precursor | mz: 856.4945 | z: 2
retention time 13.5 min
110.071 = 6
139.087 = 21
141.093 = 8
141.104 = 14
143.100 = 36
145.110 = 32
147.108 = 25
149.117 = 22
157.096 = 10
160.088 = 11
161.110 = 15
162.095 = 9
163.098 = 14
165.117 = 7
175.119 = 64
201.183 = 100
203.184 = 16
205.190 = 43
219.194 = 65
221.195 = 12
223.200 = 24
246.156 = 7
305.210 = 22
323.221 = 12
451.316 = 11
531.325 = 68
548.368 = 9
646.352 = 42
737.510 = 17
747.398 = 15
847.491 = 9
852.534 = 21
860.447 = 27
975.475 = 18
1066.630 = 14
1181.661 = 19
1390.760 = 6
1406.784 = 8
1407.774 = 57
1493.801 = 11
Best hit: (itraq8)-K(itraq8)DVDDATLAR
Certainty: 0.99
Lower-ranked matches: none
Theoretical neutral mass: 1710.9726 Da
Precursor mass error: +1.1 ppm
Share of listed intensity explained: 35%
Backbone bonds with an ion: 6 of 9
Order not fixed by the main ion series: V3-D4, A6-L8
Peak annotations:
175.119 → y1
246.156 → y2
531.325 → y5
646.352 → y6
860.447 → y8
975.475 → y9
737.510 → b1
852.534 → b2
1066.630 → b4
1181.661 → b5
847.491 → p-H2O^2
305.210 → tag ion

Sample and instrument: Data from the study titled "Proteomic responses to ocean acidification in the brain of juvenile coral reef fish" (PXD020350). The biological material was derived from Acanthochromis polyacanthus. Recorded for this sample: material: whole brain; time: juvenile, 5 weeks old; extract: protein, tryptic peptides, SCX fractionated; mixed channels: control and elevated CO2 (short-term, long-term, inter-generational) for sensitive and tolerant parental phenotypes. Proteolysis was carried out with trypsin. Run on Q Exactive HF.